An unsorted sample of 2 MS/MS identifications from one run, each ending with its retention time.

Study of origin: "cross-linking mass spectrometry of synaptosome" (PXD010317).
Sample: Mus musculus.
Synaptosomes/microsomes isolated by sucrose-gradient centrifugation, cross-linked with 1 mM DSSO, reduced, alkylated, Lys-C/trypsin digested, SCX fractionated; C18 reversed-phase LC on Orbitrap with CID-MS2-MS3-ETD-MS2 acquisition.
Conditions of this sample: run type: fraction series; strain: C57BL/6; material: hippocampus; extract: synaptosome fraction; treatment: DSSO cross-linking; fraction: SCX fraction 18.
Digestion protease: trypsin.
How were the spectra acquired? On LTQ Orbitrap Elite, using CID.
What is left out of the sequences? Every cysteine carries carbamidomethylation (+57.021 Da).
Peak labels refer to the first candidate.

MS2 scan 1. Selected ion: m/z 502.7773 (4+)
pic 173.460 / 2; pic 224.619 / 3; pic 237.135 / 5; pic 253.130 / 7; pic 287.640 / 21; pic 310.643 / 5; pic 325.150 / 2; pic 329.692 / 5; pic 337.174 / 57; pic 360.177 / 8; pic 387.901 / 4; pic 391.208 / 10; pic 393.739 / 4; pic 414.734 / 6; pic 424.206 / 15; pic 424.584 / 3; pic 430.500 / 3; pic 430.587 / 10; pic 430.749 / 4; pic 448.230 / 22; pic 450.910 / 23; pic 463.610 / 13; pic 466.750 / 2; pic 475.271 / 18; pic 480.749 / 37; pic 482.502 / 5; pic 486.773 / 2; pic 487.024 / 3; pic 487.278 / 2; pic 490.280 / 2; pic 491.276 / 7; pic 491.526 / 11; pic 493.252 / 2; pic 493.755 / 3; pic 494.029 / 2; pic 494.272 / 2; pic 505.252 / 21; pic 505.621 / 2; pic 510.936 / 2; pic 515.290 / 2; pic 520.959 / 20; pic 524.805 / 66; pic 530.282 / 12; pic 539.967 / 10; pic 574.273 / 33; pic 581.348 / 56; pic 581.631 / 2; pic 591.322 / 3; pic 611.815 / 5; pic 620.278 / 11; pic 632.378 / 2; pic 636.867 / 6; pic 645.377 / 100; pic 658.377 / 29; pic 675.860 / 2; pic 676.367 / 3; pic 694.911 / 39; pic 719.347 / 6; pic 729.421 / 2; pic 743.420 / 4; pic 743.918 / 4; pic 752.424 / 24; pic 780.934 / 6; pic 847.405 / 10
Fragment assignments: 658.377 is y6, 329.692 is y6^2+, 393.739 is y7^2+, 475.271 is y8^2+, 524.805 is y9^2+, 581.348 is y10^2+, 387.901 is y10^3+, 645.377 is y11^2+, 430.587 is y11^3+, 694.911 is y12^2+, 463.610 is y12^3+, 752.424 is y13^2+, 780.934 is y14^2+, 520.959 is y14^3+, 539.967 is y15^3+, 591.322 is y17^3+, 237.135 is b2, 391.208 is b4, 448.230 is b5, 224.619 is b5^2+, 505.252 is b6, 253.130 is b6^2+, 620.278 is b7, 310.643 is b7^2+, 719.347 is b8, 360.177 is b8^2+, 847.405 is b9, 424.206 is b9^2+, 480.749 is b10^2+, 530.282 is b11^2+, 611.815 is b12^2+, 675.860 is b13^2+, 450.910 is b13^3+, 636.867 is y11-NH3^2+, 743.420 is y13-H2O^2+, 743.918 is y13-NH3^2+, 676.367 is b13^2+ isotope
Top candidate: HVPGGGS(+27.99)VQIVYKPVDLSK (90%)
RT (min): 87.6

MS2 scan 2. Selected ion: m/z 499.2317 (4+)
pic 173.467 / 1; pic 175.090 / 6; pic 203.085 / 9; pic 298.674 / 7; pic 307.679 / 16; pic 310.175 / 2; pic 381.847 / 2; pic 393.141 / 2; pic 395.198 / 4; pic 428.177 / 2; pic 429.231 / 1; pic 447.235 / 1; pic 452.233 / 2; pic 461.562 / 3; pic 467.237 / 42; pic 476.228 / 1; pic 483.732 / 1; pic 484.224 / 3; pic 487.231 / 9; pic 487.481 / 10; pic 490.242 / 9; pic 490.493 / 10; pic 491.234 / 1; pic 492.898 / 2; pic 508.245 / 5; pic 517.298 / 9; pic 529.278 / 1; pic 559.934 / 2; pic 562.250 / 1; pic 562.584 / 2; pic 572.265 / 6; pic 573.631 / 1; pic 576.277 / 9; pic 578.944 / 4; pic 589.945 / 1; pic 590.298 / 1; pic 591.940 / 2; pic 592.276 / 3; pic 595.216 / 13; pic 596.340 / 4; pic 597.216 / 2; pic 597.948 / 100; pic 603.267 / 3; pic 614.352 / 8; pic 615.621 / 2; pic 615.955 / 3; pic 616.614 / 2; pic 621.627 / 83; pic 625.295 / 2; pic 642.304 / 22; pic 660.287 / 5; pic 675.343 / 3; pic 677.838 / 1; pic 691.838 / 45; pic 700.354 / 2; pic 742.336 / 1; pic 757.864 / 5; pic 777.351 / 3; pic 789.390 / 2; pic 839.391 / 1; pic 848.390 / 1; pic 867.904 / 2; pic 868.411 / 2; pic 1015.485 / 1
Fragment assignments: 310.175 is y2, 447.235 is y3, 576.277 is y4, 675.343 is y5, 789.390 is y6, 395.198 is y6^2+, 1015.485 is y8, 508.245 is y8^2+, 700.354 is y11^2+, 467.237 is y11^3+, 757.864 is y12^2+, 839.391 is y13^2+, 559.934 is y13^3+, 867.904 is y14^2+, 578.944 is y14^3+, 597.948 is y15^3+, 621.627 is y16^3+, 203.085 is b2, 595.216 is b6, 603.267 is b11^2+, 660.287 is b12^2+, 562.250 is b15^3+, 691.838 is y11-NH3^2+, 175.090 is a2, 393.141 is internal-GGYD, 562.584 is b15^3+ isotope, 868.411 is y14^2+ isotope
Top candidate: MAGGYDDRIPENVEHYK (99%)
RT (min): 75.1